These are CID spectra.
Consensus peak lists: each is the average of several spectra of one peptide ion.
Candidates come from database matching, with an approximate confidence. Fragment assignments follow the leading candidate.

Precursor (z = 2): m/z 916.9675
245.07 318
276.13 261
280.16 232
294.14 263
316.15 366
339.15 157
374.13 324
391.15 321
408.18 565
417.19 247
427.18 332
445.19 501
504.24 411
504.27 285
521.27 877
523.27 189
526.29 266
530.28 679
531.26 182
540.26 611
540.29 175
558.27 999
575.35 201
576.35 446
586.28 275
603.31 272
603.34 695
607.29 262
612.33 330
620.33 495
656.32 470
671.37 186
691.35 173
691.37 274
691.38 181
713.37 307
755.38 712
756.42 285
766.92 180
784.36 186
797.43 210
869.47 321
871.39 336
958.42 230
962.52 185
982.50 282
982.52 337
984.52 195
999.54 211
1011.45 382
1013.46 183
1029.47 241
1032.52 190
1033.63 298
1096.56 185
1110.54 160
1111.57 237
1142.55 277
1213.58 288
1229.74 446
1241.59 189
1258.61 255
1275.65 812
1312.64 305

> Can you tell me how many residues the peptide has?
17 residues long.

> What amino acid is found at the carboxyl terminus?
That is phenylalanine (F).

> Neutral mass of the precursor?
Multiplying (m/z − 1.00728) by 2 gives a neutral mass of 1831.920 Da.

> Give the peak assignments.
294.14: y2, 408.18: y3, 521.27: y4, 620.33: y5, 691.38: y6, 962.52: y9, 1275.65: y12, 316.15: b3, 445.19: b4, 558.27: b5, 784.36: b7, 871.39: b8, 958.42: b9, 1029.47: b10, 1142.55: b11, 1213.58: b12, 1312.64: b13, 276.13: y2-H2O, 391.15: y3-NH3, 504.24: y4-NH3, 603.31: y5-NH3, 1032.52: y10-NH3, 1258.61: y12-NH3, 427.18: b4-H2O, 540.26: b5-H2O, 1011.45: b10-H2O, 417.19: a4, 530.28: a5, 245.07: internal DE

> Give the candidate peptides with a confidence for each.
SLDELPESSALAVLNQF
Confidence: 99%

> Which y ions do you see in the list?
y2, y3, y4, y5, y6, y9 and y12.